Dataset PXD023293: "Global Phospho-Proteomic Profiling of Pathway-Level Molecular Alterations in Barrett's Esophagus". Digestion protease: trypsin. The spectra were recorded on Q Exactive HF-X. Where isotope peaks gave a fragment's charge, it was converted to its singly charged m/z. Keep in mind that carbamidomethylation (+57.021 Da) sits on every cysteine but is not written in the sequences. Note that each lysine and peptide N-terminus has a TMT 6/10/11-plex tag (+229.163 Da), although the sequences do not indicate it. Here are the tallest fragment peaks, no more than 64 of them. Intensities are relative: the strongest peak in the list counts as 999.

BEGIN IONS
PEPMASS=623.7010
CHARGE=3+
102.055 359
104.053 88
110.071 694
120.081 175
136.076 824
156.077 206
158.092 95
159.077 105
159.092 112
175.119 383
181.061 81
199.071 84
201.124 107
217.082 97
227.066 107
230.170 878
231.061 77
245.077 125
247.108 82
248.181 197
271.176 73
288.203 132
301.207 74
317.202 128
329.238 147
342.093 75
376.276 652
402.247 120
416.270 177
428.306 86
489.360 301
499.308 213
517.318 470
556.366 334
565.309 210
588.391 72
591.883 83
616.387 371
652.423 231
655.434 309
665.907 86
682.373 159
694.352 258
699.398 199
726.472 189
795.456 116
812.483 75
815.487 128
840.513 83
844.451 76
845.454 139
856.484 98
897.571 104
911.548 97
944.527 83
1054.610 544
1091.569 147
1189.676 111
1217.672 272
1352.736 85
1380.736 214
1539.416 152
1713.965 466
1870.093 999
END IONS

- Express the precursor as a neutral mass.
  That works out to 1868.081 Da: (m/z − 1.00728) × 3.

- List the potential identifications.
  SRPELLEYYIK [0.99]

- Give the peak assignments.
  102.06: immonium E; 136.08: immonium Y; 230.17: intact tag; 317.20: b1; 376.28: y1; 489.36: y2; 652.42: y3; 682.37: b4-NH3; 699.40: b4; 795.46: b5-NH3; 812.48: b5; 815.49: y4; 944.53: y5; 1054.61: b7; 1189.68: a8; 1217.67: b8; 1352.74: a9; 1380.74: b9